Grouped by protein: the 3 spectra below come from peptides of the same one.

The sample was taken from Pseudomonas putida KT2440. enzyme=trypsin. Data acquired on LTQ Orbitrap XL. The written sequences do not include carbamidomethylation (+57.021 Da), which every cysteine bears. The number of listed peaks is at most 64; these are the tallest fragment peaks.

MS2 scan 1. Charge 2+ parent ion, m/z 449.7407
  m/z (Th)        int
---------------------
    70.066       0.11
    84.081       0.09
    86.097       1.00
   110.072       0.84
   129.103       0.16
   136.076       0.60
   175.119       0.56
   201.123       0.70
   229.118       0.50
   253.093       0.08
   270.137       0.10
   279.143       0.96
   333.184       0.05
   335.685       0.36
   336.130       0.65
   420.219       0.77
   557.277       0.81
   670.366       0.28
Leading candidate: DLLHSASR
ID confidence: 99%
Fragment ions:
ion	m/z
L/I immonium	86.097
y5++	279.143
H immonium	110.072
y5	557.277
y4	420.219
a2	201.123
y1	175.119
b2	229.118
y6++	335.685
y6	670.366
y5-H2O++	270.137
y3	333.184

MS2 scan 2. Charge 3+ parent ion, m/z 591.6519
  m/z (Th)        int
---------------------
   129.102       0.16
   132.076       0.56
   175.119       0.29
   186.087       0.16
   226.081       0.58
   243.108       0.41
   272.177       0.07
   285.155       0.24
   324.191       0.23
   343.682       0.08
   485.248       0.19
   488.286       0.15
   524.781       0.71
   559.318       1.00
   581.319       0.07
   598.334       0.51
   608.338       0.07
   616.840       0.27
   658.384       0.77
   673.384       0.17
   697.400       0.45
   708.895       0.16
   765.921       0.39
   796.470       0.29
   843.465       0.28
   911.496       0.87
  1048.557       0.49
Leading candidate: NQNALALHDVVIFYR
ID confidence: 99%
Fragment ions:
ion	m/z
y7	911.496
y8++	524.781
b2-NH3	226.081
y4	598.334
y8	1048.557
y5	697.400
b2	243.108
y13++	765.921
y6	796.470
y1	175.119
y10++	616.840
y3	485.248
y11++	673.384
int NA	186.087
y9++	581.319

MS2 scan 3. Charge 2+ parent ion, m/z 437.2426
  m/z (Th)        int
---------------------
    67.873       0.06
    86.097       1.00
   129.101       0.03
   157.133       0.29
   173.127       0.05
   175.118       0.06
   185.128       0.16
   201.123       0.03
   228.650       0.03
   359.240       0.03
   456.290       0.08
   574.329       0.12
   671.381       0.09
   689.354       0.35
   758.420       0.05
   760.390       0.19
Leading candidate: LADSQALR
ID confidence: 98%
Fragment ions:
ion	m/z
L/I immonium	86.097
y6	689.354
a2	157.133
y7	760.390
b2	185.128
y5	574.329
y1	175.118
y3	359.240

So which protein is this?
Glycosyl transferase (PP_1786, Q88LZ0).

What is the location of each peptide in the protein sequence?
NQNALALHDVVIFYR (425-439), LADSQALR (692-699), DLLHSASR (918-925).

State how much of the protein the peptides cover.
The covered part amounts to 31 of 1147 residues (3%).